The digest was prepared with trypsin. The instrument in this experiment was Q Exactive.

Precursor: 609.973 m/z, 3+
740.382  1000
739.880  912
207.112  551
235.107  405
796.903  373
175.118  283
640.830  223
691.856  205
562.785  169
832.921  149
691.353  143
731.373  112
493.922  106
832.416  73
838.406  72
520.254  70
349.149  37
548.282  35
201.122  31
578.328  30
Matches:
1. YANPTGVTYSDEVVRR isolated at M+1 - good
Formula: C79H123N23O27
Observed mass: 1826.897 Da (M+1 peak)
Order not fixed by the main ion series: G6-V7, T8-R15
Ions assigned:
y1 175.118
y9^2 562.785
y11^2 640.830
y12^2 691.353
y13^2 739.880
y14^2 796.903
y15^2 832.416
b2 235.107
b3 349.149
y13-NH3^2 731.373
a2 207.112
internal VT 201.122
y12^2+i 691.856
y13^2+i 740.382
y15^2+i 832.921